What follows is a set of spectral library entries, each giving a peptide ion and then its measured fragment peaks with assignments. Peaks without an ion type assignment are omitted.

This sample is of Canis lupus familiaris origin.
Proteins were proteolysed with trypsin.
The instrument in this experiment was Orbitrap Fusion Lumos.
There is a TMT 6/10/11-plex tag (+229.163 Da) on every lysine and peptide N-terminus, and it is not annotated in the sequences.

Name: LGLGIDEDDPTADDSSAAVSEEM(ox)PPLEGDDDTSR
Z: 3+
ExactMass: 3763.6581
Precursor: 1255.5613
mzs: [1541.760,1426.730,1355.698,1284.566,1201.534,1183.520,1157.590,1139.587,1104.485,1042.564,1007.431,927.534,894.343,798.492,765.301,683.466,655.472,593.253,570.380,513.359,500.201,485.368,478.225,400.278,363.199,346.125,343.254,315.260,308.196,262.152,230.170,213.088,199.108,181.097,175.119]
intensities: [8.24,6.64,8.14,6.46,84.03,6.79,100.00,10.77,25.29,20.15,12.66,7.59,14.43,24.15,35.13,25.39,8.05,24.55,13.89,14.58,14.99,6.22,12.85,5.82,30.64,8.91,15.11,8.51,5.30,5.03,11.07,5.67,4.71,7.58,8.84]
assignment: ["b13","b12","b11","y12-CH4SO","y11","y11-H2O","b9","b9-H2O","y10","b8","y9","b7","y8","b6","y7","b5","a5","y5","b4","b3","int(PTADD)","a3","y4","b2","y3","int(SEE)","b1","a1","int(PPL)","y2","cleaved tag","int(DP)","int(PT)","int(PT-H2O)","y1"]
ID confidence: 99%

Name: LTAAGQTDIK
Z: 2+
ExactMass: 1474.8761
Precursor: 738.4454
mzs: [1133.637,1100.611,1032.590,987.532,961.551,890.518,872.510,833.497,771.456,705.436,643.400,604.387,586.377,515.339,489.360,487.341,444.302,376.276,343.254,315.259,230.170]
intensities: [29.93,8.65,16.94,42.85,18.23,26.07,5.67,7.77,16.69,15.21,11.85,14.28,24.56,32.32,68.70,9.40,35.03,39.40,37.30,24.90,100.00]
assignment: ["y9","b9","y8","b8","y7","y6","b7","y5","b6","y4","b5","y3","b4","b3","y2","a3","b2","y1","b1","a1","cleaved tag"]
ID confidence: 99%

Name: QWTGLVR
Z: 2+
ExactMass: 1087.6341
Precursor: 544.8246
mzs: [914.529,815.462,798.436,787.466,731.420,702.378,645.359,444.294,358.228,330.234,257.160,230.170,175.118,158.092]
intensities: [22.32,81.46,8.06,26.57,50.27,100.00,12.78,9.36,44.80,21.36,15.92,62.04,84.34,13.35]
assignment: ["b6","b5","b5-NH3","a5","y6","b4","b3","y4","b1","a1","y2-NH3","cleaved tag","y1","y1-NH3"]
ID confidence: 90%

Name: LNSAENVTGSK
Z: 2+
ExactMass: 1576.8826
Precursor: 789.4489
mzs: [1235.641,1040.565,963.529,957.521,929.524,858.451,834.491,780.935,780.440,744.410,720.447,621.376,615.366,587.372,544.329,520.329,463.306,457.296,429.305,376.276,343.254,315.259,230.170]
intensities: [19.37,7.98,12.33,17.16,10.77,29.66,18.13,24.66,5.91,17.97,10.30,25.24,17.14,6.18,16.92,21.74,13.22,16.38,4.74,26.71,17.57,11.30,100.00]
assignment: ["y10","b8-H2O","y7","b7","a7","b6","y6","prec-NH3++","prec-H2O++","b5","y5","y4","b4","a4","b3","y3","y2","b2","a2","y1","b1","a1","cleaved tag"]
ID confidence: 99%

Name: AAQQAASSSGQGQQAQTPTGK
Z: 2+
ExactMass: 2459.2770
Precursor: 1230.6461
mzs: [1728.840,1401.685,1244.672,1222.129,1216.606,1059.599,1031.543,944.505,931.540,926.493,860.502,857.469,770.435,732.446,699.401,631.398,628.361,600.365,500.303,433.297,376.275,372.245,301.207,273.211,230.170]
intensities: [8.70,11.28,6.59,7.71,11.99,11.76,10.19,13.17,18.70,7.19,9.91,20.94,26.93,31.13,44.46,100.00,28.81,8.78,26.42,17.11,12.18,14.90,14.23,5.76,30.86]
assignment: ["b16","b13","y10","prec-NH3++","b11","y8","b9","b8","y7","b8-H2O","y6","b7","b6","y5","b5","y4","b4","a4","b3","y2","y1","b2","b1","a1","cleaved tag"]
ID confidence: 99%

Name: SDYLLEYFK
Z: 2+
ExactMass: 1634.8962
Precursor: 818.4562
mzs: [1204.682,1113.568,950.505,928.534,922.508,821.461,815.450,708.376,686.408,680.384,595.294,567.295,523.344,432.229,376.276,317.202,230.170,120.080]
intensities: [32.20,30.30,80.03,28.37,18.42,42.99,32.50,62.01,51.12,24.29,59.33,13.44,42.04,93.60,63.33,19.92,100.00,16.46]
assignment: ["y7","b7","b6","y5","a6","b5","y4","b4","y3","a4","b3","a3","y2","b2","y1","b1","cleaved tag","immonium F"]
ID confidence: 99%